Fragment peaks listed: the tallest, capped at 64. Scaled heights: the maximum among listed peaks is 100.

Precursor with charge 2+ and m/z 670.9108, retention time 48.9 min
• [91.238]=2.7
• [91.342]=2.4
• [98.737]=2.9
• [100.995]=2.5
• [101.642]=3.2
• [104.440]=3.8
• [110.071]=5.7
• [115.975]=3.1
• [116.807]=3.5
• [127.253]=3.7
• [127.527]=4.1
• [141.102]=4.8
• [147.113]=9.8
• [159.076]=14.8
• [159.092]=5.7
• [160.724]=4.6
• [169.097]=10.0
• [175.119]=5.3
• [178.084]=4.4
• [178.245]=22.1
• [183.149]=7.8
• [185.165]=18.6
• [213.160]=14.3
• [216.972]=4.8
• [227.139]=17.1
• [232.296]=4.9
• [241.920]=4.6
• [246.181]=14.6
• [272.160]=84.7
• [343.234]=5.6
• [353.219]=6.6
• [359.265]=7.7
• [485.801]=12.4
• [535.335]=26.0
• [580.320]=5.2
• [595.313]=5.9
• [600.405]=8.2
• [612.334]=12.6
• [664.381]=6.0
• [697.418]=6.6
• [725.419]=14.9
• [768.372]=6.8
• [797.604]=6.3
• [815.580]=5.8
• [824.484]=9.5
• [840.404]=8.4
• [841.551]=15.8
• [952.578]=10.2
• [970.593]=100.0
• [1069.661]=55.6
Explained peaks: y9+ (970.593) | b3+ (272.160) | y10+ (1069.661) | y10++ (535.335) | internal-IV-CO (185.165) | y8+ (841.551) | b2+ (159.076) | y2+ (246.181) | internal-IV (213.160) | y9++ (485.801) | y9-H2O+ (952.578) | y1+ (147.113) | y5+ (600.405) | y3+ (359.265) | b4-H2O+ (353.219)
Putative IDs:
  SAIVEGLAQLIVK (0.99)
Modified residues: none; Molecular formula: C61H109N15O18; Share of listed intensity explained: 64%; Backbone bonds with an ion: 8 of 12; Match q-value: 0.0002; Observed mass: 1339.807 Da; Order taken from the database: S1-A2, G6-A8, Q9-L10

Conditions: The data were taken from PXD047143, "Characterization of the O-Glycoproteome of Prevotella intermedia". The sample was taken from Prevotella intermedia ATCC 25611 = DSM 20706. The enzyme used for digestion was trypsin. Instrument | Orbitrap Fusion Lumos.